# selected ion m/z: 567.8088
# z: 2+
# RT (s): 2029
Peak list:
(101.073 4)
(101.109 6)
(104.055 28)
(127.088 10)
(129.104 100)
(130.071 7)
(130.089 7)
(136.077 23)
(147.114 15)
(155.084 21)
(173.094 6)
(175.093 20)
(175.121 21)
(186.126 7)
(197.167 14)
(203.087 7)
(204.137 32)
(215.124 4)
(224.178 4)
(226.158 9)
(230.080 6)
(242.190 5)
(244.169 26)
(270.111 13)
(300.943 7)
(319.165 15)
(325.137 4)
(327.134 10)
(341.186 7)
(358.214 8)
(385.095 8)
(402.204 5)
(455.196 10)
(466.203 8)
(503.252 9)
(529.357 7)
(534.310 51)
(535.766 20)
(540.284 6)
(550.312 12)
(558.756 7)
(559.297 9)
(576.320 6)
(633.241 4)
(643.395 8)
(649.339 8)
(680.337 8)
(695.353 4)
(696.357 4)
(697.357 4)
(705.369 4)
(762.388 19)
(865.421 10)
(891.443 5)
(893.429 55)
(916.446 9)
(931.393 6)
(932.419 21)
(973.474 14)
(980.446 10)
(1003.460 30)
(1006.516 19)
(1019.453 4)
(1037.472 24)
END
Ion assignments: [(147.114, "y1"), (244.169, "y2"), (358.214, "y3"), (576.320, "y5"), (705.369, "y6"), (762.388, "y7"), (893.429, "y8"), (1006.516, "y9"), (242.190, "b2"), (559.297, "b5"), (891.443, "b8"), (129.104, "y1-H2O"), (130.089, "y1-NH3"), (226.158, "y2-H2O"), (341.186, "y3-NH3"), (224.178, "b2-H2O"), (101.109, "a1"), (104.055, "imm M")]
Candidates:
#1 KIMGEFANPK 0.99
Mods: none; Chemical formula: C51H83N13O14S; Precursor mass error: +11.2 ppm; Matched intensity: 38%; Source protein: Divalent metal cation transporter MntH (mntH, A0A9Q3XUJ1); Position in protein: 425-434; Precursor neutral mass: 1133.603 Da

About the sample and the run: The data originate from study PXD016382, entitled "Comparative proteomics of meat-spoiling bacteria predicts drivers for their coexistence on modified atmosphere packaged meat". The proteins underwent trypsin digestion. Mass spectrometer Q Exactive HF-X, fragmentation HCD.